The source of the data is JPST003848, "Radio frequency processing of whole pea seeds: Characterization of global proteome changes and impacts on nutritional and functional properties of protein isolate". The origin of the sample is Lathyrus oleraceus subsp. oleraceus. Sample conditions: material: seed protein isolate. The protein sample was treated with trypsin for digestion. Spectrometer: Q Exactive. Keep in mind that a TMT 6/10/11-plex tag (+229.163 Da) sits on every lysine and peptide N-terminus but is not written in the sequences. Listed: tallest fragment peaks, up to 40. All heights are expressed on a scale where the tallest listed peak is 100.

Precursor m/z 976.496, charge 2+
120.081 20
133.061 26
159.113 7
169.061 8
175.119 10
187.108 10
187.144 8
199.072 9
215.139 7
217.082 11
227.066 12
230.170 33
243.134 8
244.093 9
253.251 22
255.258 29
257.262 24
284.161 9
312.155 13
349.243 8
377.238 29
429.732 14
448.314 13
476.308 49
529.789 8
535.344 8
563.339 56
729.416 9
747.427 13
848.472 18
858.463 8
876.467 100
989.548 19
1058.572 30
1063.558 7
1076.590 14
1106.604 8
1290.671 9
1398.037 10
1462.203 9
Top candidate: FVSPSEISVDTIEGEN
Probability: 90%
Calculated monoisotopic mass: 1950.9625 Da
Matched intensity: 76%
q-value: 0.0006
Taxon: Pisum sativum
Observed mass: 1950.977 Da
Termini: one end was not made by the enzyme
Order not fixed by the main ion series: P4-S5, V9-D10, T11-E15
Matched peaks:
m/z 120.081: immonium F
m/z 133.061: y1+
m/z 159.113: internal VS-CO
m/z 187.108: internal VS
m/z 187.144: internal TI-CO
m/z 199.072: internal SE-H2O
m/z 215.139: internal TI
m/z 217.082: internal SE
m/z 230.170: intact tag
m/z 243.134: internal EI
m/z 244.093: y2-H2O+
m/z 284.161: internal VSP
m/z 349.243: a1+
m/z 377.238: b1+
m/z 448.314: a2+
m/z 476.308: b2+
m/z 535.344: a3+
m/z 563.339: b3+
m/z 729.416: b5-H2O+
m/z 747.427: b5+
m/z 848.472: a6+
m/z 858.463: b6-H2O+
m/z 876.467: b6+
m/z 989.548: b7+
m/z 1058.572: b8-H2O+
m/z 1076.590: b8+
m/z 1290.671: b10+